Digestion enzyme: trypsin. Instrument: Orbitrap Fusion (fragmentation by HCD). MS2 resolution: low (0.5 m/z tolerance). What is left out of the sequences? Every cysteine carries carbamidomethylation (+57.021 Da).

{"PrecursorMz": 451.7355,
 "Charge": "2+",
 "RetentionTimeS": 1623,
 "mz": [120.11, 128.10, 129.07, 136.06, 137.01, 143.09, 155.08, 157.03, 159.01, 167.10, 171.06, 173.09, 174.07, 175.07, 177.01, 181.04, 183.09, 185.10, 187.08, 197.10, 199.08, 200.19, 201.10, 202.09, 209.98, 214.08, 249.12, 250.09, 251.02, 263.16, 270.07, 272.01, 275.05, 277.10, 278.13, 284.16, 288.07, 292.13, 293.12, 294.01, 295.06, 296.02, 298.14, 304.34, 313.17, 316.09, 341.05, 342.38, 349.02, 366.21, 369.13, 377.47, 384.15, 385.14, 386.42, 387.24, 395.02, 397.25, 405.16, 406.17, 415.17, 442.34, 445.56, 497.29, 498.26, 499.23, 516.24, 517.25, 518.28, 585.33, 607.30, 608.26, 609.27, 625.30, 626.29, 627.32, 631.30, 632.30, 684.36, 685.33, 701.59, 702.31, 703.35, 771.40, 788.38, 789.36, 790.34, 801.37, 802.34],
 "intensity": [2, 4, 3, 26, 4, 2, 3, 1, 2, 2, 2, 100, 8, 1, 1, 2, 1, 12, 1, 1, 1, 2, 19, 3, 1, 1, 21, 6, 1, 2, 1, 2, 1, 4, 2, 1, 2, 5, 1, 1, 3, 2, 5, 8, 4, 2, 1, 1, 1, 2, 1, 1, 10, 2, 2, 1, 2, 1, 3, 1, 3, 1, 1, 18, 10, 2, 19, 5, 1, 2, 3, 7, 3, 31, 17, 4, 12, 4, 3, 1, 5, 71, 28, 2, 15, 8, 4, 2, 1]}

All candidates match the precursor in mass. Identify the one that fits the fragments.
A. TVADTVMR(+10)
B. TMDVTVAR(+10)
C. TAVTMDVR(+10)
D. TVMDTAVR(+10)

Answer: A

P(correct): 99%
Ion assignments:
y1 185.10
y3 415.17
y4 516.24
y5 631.30
y6 702.31
b2 201.10
y1-H2O 167.10
y2-H2O 298.14
y6-H2O 684.36
a2 173.09
y4 isotope 517.25
y5 isotope 632.30
y6 isotope 703.35